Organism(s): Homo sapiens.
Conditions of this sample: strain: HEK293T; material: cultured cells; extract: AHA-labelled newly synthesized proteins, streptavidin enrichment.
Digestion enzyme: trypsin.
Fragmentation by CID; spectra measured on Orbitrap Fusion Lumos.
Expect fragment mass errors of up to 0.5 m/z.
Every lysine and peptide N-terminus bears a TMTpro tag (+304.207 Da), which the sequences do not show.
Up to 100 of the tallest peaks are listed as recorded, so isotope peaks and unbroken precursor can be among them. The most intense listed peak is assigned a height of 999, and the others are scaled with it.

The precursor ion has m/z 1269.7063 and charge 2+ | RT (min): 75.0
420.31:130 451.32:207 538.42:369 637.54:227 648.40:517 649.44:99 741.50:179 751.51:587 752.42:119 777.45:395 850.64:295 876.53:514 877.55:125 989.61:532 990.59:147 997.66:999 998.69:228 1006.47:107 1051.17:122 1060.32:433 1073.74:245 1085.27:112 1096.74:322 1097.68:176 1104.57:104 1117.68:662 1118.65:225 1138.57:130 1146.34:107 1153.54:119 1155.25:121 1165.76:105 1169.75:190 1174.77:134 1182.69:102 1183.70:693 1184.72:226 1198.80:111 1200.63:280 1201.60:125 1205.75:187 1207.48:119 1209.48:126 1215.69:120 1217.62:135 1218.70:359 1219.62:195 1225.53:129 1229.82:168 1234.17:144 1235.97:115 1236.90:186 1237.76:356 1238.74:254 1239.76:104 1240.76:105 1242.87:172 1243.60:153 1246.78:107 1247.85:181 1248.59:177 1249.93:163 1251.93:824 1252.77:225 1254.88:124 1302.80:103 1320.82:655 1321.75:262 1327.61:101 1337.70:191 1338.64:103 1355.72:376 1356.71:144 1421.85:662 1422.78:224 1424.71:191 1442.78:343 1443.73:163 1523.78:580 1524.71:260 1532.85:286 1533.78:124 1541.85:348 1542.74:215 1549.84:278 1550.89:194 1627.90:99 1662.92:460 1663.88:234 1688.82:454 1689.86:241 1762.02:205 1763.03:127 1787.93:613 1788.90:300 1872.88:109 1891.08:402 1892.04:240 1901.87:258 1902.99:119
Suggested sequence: DLDEVLQTHSVFVNVSK [99%]
Elemental formula: C101[13C]14H186N24[15N]4O35 | Precursor error: -0.2 ppm | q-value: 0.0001 | Source protein: Ribosome maturation protein SBDS (SBDS, Q9Y3A5) | Protein positions: 46-62 | Taxon: Homo sapiens | Measured neutral mass: 2537.398 Da
Fragment matches: 997.66 (y6), 1183.70 (y8), 1421.85 (y10), 1117.68 (b7), 1320.82 (y9), 1787.93 (b13), 751.51 (y4), 989.61 (b6), 648.40 (b3), 876.53 (b5), 1662.92 (y12), 1688.82 (b12), 1060.32 (y16^2), 1891.08 (y14), 777.45 (b4), 1355.72 (b9), 538.42 (y2), 1218.70 (b8), 1541.85 (b11), 1442.78 (b10), 1096.74 (y7), 1788.90 (b13 13C), 850.64 (y5), 1532.85 (y11-NH3), 1200.63 (b8-H2O), 1549.84 (y11), 1321.75 (y9 13C), 1689.86 (b12 13C), 1892.04 (y14 13C), 1663.88 (y12 13C), 998.69 (y6 13C), 637.54 (y3), 1184.72 (y8 13C), 1118.65 (b7 13C), 1422.78 (y10 13C), 1542.74 (b11 13C), 451.32 (y1), 1762.02 (y13), 1219.62 (b8 13C), 1550.89 (y11 13C), 1337.70 (b9-H2O), 1424.71 (b10-H2O), 1097.68 (y7 13C), 1443.73 (b10 13C), 990.59 (b6 13C), 1356.71 (b9 13C), 420.31 (b1), 1763.03 (y13 13C), 1201.60 (b8-H2O 13C), 877.55 (b5 13C), 1533.78 (y11-NH3 13C), 752.42 (y4 13C), 1165.76 (y8-H2O), 1338.64 (b9-H2O 13C), 1302.80 (y9-H2O), 649.44 (b3 13C)